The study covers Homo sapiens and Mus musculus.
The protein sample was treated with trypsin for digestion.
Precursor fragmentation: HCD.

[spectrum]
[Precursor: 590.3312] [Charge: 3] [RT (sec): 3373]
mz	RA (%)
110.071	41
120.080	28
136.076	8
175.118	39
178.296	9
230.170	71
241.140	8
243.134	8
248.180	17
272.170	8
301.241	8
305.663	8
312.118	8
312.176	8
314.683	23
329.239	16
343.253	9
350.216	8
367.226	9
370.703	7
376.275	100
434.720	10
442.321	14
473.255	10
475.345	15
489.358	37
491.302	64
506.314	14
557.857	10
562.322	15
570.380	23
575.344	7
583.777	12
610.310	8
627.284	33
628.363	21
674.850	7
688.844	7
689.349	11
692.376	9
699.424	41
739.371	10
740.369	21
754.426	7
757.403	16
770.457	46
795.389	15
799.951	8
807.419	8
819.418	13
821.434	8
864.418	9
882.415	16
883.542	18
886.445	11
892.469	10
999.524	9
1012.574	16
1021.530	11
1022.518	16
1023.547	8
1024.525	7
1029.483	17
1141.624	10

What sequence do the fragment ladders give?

A precursor at m/z 590.3312 with charge 3+ means a neutral mass of 1767.972 Da.

y ladder as read from the C-terminus, with water plus a proton (19.018) as the base:
y1 376.275: +357.257 = K(+229.16)
y2 491.302: +115.027 = D
y3 628.363: +137.061 = H
y4 757.403: +129.040 = E
y5 886.445: +129.042 = E
y6 999.524: +113.079 = L/I
Last y ion to MH+: 769.46 = unidentified residues

Take a proton (1.007) as the start and read the b series from the N-terminus:
b1 329.239: +328.232 = V with the terminal +229.16
b2 442.321: +113.082 = L/I
b3 570.380: +128.059 = Q
b4 699.424: +129.044 = E
b5 770.457: +71.033 = A
b6 883.542: +113.085 = L/I
b7 1012.574: +129.032 = E
b8 1141.624: +129.050 = E
Whole peptide (MH+, less water) minus the last b ion: 609.34 = unidentified residues

The matching peptide is [TMT6plex]-VIQEALEEHDK[TMT6plex]; 1767.977 Da is its calculated mass. The masses do not tell L from I, so that choice is not read from the ladders.

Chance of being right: 0.99
Annotation: 376.275 [y1], 230.170 [intact tag], 491.302 [y2], 770.457 [b5], 699.424 [b4], 110.071 [immonium H], 314.683 [y3++], 570.380 [b3], 628.363 [y3], 740.369 [y4-NH3], 883.542 [b6], 1012.574 [b7], 757.403 [y4], 329.239 [b1], 442.321 [b2], 689.349 [b10-NH3++ isotope], 886.445 [y5], 1141.624 [b8], 434.720 [y5-H2O++], 999.524 [y6], 301.241 [a1], 243.134 [internal-LE], 688.844 [b10-NH3++]